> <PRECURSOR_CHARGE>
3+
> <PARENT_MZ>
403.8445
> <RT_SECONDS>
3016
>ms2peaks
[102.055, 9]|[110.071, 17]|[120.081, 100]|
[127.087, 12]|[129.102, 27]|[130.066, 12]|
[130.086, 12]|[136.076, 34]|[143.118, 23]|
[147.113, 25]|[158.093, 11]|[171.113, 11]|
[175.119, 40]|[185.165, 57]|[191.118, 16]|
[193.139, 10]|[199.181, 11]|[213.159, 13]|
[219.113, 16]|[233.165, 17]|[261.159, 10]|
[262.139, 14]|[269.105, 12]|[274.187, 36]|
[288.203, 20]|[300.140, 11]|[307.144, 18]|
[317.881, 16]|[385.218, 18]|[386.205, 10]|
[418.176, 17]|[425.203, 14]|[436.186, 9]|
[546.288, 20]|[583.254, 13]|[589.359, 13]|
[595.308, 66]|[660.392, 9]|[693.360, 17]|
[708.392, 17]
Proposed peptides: {"AMHTWFEC(+57.02)K": "99%"}
PTMs: carbamidomethylation on C8; Formula: C54H76N14O14S2; Share of listed intensity explained: 30%; Cleavages seen: 4 of 8; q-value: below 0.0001; Observed mass: 1208.512 Da
Annotation:
ion	m/z
E immonium	102.055
H immonium	110.071
F immonium	120.081
y(1)-H2O	129.102
y(1)-NH3	130.086
y(1)	147.113
y(2)	307.144
y(3)-H2O	418.176
y(3)	436.186
y(4)	583.254

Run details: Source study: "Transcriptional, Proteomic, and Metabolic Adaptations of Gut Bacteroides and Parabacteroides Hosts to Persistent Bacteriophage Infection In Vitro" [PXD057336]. Proteolytic enzyme: trypsin. Spectra were recorded on Orbitrap Exploris 480 using HCD fragmentation.